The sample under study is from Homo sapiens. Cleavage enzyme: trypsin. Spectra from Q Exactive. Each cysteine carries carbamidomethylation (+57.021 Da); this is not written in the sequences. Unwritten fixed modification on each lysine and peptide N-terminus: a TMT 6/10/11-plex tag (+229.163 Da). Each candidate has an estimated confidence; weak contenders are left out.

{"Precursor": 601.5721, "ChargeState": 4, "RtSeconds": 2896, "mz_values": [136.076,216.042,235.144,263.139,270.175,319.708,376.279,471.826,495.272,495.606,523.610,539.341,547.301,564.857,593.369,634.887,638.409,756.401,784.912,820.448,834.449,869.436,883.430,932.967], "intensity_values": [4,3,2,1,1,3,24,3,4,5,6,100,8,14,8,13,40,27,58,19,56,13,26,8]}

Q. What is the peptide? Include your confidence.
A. IEKIGEGT[+79.9663]Y[+79.9663]GVVYK - almost certain, 99%

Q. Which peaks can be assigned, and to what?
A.
539.341	y2
784.912	b10-H3PO4++
834.449	b11-H3PO4++
638.409	y3
756.401	b9-H3PO4++
883.430	b11++
376.279	y1
564.857	b6++
634.887	b8-H3PO4++
932.967	b12++
593.369	b7++
136.076	imm Y
471.826	b4++
319.708	y3++
216.042	imm Y(ph)
235.144	int. VY-CO
270.175	y2++
263.139	int. VY

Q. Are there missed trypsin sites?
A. The count is 1, after K3.

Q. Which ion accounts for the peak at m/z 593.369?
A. The peak at m/z 593.369 is assigned to b7++, which represents the first 7 residues (IEKIGEG), charge 2+.

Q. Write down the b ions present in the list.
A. b4, b6, b7, b11 and b12.

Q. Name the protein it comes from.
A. Cyclin-dependent kinase 1 (CDK1, P06493), residues 7 to 20.